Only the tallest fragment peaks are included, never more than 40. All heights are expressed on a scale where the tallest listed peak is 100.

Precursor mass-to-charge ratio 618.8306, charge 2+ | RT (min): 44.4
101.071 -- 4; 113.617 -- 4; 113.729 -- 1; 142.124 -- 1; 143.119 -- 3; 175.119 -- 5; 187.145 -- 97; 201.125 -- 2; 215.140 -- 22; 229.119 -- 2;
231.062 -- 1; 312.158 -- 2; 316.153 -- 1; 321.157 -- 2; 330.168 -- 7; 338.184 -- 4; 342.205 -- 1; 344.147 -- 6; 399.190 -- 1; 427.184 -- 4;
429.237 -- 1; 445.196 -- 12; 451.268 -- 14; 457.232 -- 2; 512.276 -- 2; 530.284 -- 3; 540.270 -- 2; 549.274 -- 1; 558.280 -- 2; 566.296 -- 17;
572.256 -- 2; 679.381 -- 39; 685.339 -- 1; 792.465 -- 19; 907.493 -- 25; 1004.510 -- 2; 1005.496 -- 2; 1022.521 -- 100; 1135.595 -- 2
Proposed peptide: TLDEVIDIYR 0.70
Annotation:
mz,ion
175.12,y1
338.18,y2
451.27,y3
566.30,y4
679.38,y5
907.49,y7
1022.52,y8
1135.60,y9
215.14,b2
330.17,b3
558.28,b5
321.16,y2-NH3
549.27,y4-NH3
1004.51,y8-H2O
1005.50,y8-NH3
312.16,b3-H2O
540.27,b5-H2O
187.15,a2
530.28,a5
201.13,int(LD-CO)
229.12,int(LD)
342.21,int(EVI)
344.15,int(DEV)
457.23,int(LDEV)

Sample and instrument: The sample was prepared from Desulfofundulus sp. TPOSR. Recorded for this sample: strain: TPOSR (DSM 110707); genome: GCF_011393055.1; material: cells; treatment: methanol (20 mM) as electron donor; time: mid-exponential phase. Cleavage enzyme: trypsin. Note that the data were acquired on Orbitrap Exploris 480 with HCD fragmentation.